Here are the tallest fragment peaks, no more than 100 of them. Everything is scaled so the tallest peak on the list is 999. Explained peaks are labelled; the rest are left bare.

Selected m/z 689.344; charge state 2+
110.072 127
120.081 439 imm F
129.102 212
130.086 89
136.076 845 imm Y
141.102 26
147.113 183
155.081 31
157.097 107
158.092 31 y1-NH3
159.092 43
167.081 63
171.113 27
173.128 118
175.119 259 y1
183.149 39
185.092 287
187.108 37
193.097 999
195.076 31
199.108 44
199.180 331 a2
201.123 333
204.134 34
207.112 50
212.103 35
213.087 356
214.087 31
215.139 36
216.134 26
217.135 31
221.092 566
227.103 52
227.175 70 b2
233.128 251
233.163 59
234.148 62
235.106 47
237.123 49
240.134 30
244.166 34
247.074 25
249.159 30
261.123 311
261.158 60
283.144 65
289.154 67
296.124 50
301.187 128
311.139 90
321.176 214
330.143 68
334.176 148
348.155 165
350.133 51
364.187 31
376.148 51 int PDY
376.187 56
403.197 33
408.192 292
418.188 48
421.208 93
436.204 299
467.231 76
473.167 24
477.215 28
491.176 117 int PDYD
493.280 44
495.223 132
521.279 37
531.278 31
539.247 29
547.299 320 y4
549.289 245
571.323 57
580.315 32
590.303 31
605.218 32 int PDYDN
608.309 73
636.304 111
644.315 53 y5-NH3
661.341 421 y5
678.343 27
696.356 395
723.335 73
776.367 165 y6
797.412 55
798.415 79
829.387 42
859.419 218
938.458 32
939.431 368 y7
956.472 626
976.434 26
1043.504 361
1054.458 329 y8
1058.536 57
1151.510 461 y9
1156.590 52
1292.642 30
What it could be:
  ILPDYDNPFQR	very high
Modified residues: none
Calculated monoisotopic mass: 1376.6725 Da
Matched intensity: 30%
Precursor neutral mass: 1376.673 Da
Residues the ladder does not order: P8-Q10

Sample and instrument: Species listed for the study: Spodoptera frugiperda and Trichoplusia ni. Sample details: strain: Sf21; material: cells; extract: tryptic peptides, high pH reversed-phase prefractionated; method: MaxQuant Andromeda peak list, HCD FTMS. The protease here was trypsin. The software merged each recognised isotope cluster into one peak at charge 1.